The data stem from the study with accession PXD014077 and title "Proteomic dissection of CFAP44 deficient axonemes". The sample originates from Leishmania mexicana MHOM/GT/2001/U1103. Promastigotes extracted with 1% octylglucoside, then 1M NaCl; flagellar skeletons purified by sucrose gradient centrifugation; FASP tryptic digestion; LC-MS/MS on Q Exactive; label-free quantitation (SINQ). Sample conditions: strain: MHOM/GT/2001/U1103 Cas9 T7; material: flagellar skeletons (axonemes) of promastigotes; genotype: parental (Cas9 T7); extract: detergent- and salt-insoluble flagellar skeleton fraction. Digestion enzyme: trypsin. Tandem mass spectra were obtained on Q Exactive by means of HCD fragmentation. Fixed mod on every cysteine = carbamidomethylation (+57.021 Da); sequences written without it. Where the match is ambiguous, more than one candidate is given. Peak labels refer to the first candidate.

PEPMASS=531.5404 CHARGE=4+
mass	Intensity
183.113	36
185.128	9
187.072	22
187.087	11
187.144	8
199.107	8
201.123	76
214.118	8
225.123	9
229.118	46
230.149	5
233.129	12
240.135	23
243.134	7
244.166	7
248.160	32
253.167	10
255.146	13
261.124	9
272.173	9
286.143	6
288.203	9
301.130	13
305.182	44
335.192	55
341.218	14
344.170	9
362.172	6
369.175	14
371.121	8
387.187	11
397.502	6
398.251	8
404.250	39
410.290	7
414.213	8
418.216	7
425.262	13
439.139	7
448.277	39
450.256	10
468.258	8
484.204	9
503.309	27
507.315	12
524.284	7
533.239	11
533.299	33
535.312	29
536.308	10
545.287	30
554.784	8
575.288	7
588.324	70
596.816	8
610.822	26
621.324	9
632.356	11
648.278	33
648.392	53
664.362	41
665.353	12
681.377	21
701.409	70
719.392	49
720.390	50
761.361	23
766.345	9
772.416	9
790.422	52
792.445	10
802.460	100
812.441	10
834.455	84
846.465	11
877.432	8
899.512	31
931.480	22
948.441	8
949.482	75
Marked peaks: y2 +TK (248.160), y3 +G (305.182), y4 +V (404.250), y5 +E (533.299), y6 +V (632.356), y7 +S (719.392), y8 +A (790.422), b4 (398.251), b5 +H (535.312), b7 +EK (792.445), b11++ (610.822), y2-H2O (230.149), y8-H2O (772.416), b2-NH3 (253.167), a5 (507.315), internal ASVE (387.187)
Proposed sequence: LRGAHEKGEELLASVEVGTK
P(correct): 99%
Calculated monoisotopic mass: 2122.1382 Da
Mass error: -2.7 ppm
Backbone bonds with an ion: 11 of 19
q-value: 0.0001